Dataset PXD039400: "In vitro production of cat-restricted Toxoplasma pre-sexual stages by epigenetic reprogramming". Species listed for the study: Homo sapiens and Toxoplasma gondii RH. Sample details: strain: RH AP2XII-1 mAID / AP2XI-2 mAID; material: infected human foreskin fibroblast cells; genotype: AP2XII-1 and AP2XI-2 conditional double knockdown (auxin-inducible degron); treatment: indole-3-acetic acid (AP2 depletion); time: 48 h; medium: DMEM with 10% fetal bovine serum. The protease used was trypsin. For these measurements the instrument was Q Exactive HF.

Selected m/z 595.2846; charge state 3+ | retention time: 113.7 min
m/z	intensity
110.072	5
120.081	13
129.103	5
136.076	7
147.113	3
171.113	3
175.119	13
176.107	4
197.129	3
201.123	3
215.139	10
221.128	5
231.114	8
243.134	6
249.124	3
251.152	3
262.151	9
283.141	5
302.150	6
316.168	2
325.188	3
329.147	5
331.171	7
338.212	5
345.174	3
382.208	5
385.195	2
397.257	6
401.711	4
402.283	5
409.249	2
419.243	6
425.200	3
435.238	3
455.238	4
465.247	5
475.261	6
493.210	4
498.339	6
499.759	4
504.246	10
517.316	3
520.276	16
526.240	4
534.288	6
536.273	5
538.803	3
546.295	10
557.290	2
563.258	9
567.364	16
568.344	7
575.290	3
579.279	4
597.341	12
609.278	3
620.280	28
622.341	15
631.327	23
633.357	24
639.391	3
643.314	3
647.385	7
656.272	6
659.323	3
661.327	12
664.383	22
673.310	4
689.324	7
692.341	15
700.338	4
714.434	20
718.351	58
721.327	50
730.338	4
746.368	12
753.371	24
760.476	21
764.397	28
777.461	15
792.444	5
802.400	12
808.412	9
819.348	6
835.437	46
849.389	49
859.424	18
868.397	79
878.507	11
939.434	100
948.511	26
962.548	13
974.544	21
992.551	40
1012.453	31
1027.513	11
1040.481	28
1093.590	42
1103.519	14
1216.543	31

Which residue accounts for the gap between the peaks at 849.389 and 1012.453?
The match is tyrosine (Y): gap 163.064, residue mass 163.063.

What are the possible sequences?
VPANWGFYMGDENKR, 0.90

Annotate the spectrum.
* 120.081 = F immonium
* 136.076 = Y immonium
* 175.119 = y1
* 197.129 = b2
* 331.171 = y5^2
* 382.208 = b4
* 425.200 = y7^2
* 546.295 = y4
* 643.314 = y5-H2O
* 661.327 = y5
* 700.338 = y6-H2O
* 718.351 = y6
* 849.389 = y7
* 1012.453 = y8
* 1216.543 = y10
Apparently also in the isolation window: FTAFTGWDSR, charge 2, m/z 594.28; its peaks: b2 249.124, y2 262.151, y4 563.258, y5 620.280, y6 721.327, y7 868.397, y8 939.434, y9 1040.481